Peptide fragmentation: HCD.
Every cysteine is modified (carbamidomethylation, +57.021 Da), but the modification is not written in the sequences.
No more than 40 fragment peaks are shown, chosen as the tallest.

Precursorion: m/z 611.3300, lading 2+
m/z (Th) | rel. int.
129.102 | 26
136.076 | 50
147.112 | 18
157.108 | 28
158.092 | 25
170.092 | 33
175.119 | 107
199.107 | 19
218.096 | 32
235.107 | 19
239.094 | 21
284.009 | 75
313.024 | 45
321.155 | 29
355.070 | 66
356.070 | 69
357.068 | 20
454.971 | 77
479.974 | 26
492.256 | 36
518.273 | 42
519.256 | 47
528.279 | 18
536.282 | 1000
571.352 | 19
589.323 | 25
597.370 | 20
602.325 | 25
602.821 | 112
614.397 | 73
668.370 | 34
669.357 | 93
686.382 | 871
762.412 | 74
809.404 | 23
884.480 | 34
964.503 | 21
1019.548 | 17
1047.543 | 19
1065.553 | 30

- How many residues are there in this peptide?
  The peptide has 10 residues.

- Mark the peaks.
  * 175.119 = y1+
* 536.282 = y4+
* 964.503 = y8+
* 1065.553 = y9+
* 571.352 = b5+
* 686.382 = b6+
* 884.480 = b8+
* 1047.543 = b9+
* 157.108 = y1-H2O+
* 158.092 = y1-NH3+
* 321.155 = y2-NH3+
* 518.273 = y4-H2O+
* 519.256 = y4-NH3+
* 668.370 = b6-H2O+
* 669.357 = b6-NH3+
* 1019.548 = a9+
* 602.325 = p-H2O++
* 602.821 = p-NH3++
* 199.107 = PT internal
* 136.076 = Y immonium

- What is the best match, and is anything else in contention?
  RTLLSDPTYR [99%]

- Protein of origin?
  Stress-induced-phosphoprotein 1 (STIP1, P31948), residues 144 to 153.

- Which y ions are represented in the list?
  y1, y4, y8 and y9.